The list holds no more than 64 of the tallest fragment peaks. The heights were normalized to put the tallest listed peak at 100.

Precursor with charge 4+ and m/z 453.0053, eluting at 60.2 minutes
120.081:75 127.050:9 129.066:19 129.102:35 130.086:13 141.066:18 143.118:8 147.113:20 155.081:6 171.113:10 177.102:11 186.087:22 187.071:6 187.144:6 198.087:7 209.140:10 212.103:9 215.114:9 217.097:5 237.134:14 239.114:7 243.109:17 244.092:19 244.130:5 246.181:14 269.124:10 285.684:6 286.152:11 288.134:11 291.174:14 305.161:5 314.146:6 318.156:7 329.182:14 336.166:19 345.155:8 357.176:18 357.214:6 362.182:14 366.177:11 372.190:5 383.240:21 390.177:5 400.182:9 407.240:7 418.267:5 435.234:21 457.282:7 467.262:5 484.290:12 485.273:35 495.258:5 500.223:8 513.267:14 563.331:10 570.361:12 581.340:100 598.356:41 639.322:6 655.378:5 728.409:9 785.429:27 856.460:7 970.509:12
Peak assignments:
120.081  immonium F
129.066  int AG
129.102  y(1)-H2O
130.086  y(1)-NH3
143.118  int GI-CO
147.113  y(1)
171.113  int GI
186.087  int GAG
187.071  int DA
209.140  int HV-CO
237.134  int HV
239.114  int TH
243.109  int GAGG
244.092  int DAG
244.130  int KD
246.181  y(2)
291.174  y(5) 2+
318.156  int PTH-H2O
336.166  int PTH
357.176  int DAGI
357.214  b(3)
372.190  int KDAG
383.240  y(3)
435.234  int PTHV
467.262  b(5)-H2O
484.290  y(4)
485.273  b(5)
563.331  y(5)-H2O
570.361  a(6)
581.340  y(5)
598.356  b(6)
728.409  y(6)
785.429  y(7)
856.460  y(8)
970.509  y(10)
Top hit: IKDAGIIGAGGAGFPTHVK [near certain, 99%]
Theoretical neutral mass: 1807.9945 Da
Order not fixed by the main ion series: I1-D3, A4-G5, I7-A9

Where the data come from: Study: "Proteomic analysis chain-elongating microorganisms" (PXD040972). Experimental condition: organism: Clostridium kluyveri-dominated enrichment culture; material: cell pellet; medium: mineral medium. Enzymatic digestion was performed using trypsin. Spectra from Q Exactive, fragmentation method HCD.